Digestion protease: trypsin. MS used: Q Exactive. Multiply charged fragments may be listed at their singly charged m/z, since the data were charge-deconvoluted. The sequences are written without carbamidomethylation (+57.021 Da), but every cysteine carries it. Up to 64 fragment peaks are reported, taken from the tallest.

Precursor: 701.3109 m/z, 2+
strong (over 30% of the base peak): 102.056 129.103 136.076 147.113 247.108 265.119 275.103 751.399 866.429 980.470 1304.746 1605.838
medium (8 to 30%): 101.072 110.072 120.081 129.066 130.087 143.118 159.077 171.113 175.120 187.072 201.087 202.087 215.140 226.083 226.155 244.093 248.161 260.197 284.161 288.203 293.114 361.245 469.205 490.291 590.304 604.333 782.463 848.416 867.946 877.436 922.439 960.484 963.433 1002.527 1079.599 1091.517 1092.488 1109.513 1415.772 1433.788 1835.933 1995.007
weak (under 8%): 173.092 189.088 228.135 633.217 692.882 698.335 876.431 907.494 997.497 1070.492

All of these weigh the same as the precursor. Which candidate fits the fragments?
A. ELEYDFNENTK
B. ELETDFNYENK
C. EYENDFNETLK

Option C: EYENDFNETLK. Ion types: b and y; matched: 2 for A, 1 for B and 10 for C.

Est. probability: 99%
Peak assignments: 147.113: y1, 260.197: y2, 361.245: y3, 490.291: y4, 604.333: y5, 751.399: y6, 866.429: y7, 980.470: y8, 1109.513: y9, 293.114: b2, 129.103: y1-H2O, 130.087: y1-NH3, 848.416: y7-H2O, 1092.488: y9-NH3, 275.103: b2-H2O, 633.217: b5-H2O, 102.056: a1, 265.119: a2, 215.140: int(TL), 226.083: int(EN-H2O), 244.093: int(EN), 120.081: imm. F, 136.076: imm. Y